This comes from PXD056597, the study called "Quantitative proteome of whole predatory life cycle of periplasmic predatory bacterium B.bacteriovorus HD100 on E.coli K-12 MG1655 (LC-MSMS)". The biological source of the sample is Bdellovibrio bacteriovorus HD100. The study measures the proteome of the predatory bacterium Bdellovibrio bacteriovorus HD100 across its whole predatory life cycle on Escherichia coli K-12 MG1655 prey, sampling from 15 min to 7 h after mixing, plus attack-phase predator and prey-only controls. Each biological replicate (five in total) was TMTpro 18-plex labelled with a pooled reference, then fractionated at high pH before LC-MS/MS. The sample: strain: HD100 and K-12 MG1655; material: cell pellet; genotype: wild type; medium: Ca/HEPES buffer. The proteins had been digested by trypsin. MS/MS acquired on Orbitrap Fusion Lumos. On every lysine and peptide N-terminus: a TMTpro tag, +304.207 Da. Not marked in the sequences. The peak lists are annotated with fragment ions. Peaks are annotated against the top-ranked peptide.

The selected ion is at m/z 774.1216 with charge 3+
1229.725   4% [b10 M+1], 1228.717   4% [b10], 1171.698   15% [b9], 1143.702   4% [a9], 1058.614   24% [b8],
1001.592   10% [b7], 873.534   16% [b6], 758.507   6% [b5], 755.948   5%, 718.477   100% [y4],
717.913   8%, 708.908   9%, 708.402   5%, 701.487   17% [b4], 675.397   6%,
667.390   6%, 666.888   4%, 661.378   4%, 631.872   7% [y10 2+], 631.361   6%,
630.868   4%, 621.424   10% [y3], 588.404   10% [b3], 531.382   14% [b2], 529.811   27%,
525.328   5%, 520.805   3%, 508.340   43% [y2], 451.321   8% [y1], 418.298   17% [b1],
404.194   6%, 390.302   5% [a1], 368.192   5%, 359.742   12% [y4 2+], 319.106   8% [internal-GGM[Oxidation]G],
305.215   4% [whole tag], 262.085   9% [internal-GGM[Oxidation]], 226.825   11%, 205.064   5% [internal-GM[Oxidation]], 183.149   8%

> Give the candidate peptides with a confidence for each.
ILGLGDQGIGGM[Oxidation]GIPIGK
Confidence: 99%
Lower-ranked matches: none close

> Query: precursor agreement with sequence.
Against the calculated m/z of 774.1233, the error is -2.2 ppm.